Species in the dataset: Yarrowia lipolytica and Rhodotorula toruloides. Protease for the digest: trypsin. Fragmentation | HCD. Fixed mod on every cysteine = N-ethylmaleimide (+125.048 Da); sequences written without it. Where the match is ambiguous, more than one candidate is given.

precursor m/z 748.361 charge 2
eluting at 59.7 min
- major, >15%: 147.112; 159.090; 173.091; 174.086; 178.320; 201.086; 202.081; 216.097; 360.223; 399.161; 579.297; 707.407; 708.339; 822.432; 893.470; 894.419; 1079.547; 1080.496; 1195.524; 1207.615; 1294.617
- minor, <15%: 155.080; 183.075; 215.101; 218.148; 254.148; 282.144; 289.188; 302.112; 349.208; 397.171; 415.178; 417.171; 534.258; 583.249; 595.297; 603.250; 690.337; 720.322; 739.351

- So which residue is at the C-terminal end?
  K, that is, lysine.

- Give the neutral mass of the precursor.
  1494.707 Da, found by subtracting 1.00728 from the m/z and multiplying the difference by 2.

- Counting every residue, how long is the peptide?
  Residues: 14.

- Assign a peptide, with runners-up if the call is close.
  NSSQWADTFVAAAK, probability 0.99

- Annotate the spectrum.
  - 147.112: y(1)
- 159.090: immonium W
- 174.086: a(2)
- 202.081: b(2)
- 216.097: int(SQ)
- 218.148: y(2)
- 289.188: y(3)
- 360.223: y(4)
- 399.161: b(4)-H2O
- 417.171: b(4)
- 595.297: y(11)-H2O++
- 603.250: b(5)
- 707.407: y(7)
- 739.351: parent-H2O++
- 822.432: y(8)
- 893.470: y(9)
- 1079.547: y(10)
- 1207.615: y(11)

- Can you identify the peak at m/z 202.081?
  The peak at m/z 202.081 comes from b(2), that is, the first 2 residues (NS), charge 1+.

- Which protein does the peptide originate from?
  Uncharacterized protein (AAT19DRAFT_15463, A0A2T0A7K0, Rhodotorula toruloides), residues 696 to 709.